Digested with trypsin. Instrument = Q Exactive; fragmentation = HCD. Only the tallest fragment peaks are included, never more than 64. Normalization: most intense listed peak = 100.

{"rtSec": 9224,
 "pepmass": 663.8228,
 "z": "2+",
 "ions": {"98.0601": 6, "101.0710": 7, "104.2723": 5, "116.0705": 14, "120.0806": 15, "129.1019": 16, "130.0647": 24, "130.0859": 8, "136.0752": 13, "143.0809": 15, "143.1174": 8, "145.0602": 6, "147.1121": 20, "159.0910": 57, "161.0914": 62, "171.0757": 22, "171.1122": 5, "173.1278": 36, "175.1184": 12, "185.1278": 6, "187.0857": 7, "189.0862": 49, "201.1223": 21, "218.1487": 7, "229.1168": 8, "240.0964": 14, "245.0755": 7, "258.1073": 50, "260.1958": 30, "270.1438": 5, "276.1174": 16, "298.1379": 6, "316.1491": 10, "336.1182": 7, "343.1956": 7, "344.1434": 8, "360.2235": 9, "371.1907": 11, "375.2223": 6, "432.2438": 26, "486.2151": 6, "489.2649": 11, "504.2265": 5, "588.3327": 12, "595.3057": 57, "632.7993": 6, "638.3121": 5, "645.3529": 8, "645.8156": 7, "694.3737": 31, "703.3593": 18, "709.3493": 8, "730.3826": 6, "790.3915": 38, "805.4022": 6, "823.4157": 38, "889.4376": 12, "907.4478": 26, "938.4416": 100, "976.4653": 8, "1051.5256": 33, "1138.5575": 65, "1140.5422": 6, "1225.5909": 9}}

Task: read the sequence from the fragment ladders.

The precursor m/z of 663.8228 at charge 2+ translates to a neutral mass of 1325.631 Da.

In the y series, reading runs from the C-terminus and begins at water plus a proton (19.018):
y1 147.1121: +128.0943 = K
y2 260.1958: +113.0837 = L/I
y3 375.2223: +115.0265 = D
y4 432.2438: +57.0215 = G
y5 595.3057: +163.0619 = Y
y6 694.3737: +99.0680 = V
y7 823.4157: +129.0420 = E
y8 938.4416: +115.0259 = D
y9 1051.5256: +113.0840 = L/I
y10 1138.5575: +87.0319 = S
y11 1225.5909: +87.0334 = S
Going from the last y ion to the whole peptide (MH+): 101.05 = T

b fragments, read from the N-terminus, starting with one proton (1.007):
b2 189.0862: +188.0789 = possibly G + M, or S + T
b3 276.1174: +87.0312 = S
b5 504.2265: +228.1091 = possibly D + L/I, or E + V, or M + P

For the matched peptide, TSSLDEVYGDLK, the calculated mass is 1325.635 Da. Caveat: nothing in these steps tells L from I.

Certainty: confident
Peaks accounted for: {"129.1019": "y1-H2O+", "130.0859": "y1-NH3+", "136.0752": "Y immonium", "147.1121": "y1+", "161.0914": "a2+", "171.0757": "b2-H2O+", "173.1278": "int. SL-CO", "189.0862": "b2+", "201.1223": "int. SL", "229.1168": "int. LD", "245.0755": "int. DE", "258.1073": "b3-H2O+", "260.1958": "y2+", "276.1174": "b3+", "298.1379": "int. SLD-H2O", "316.1491": "int. SLD", "336.1182": "int. YGD", "344.1434": "int. DEV", "371.1907": "b4-H2O+", "375.2223": "y3+", "432.2438": "y4+", "486.2151": "b5-H2O+", "504.2265": "b5+", "595.3057": "y5+", "694.3737": "y6+", "805.4022": "y7-H2O+", "823.4157": "y7+", "938.4416": "y8+", "1051.5256": "y9+", "1138.5575": "y10+", "1225.5909": "y11+"}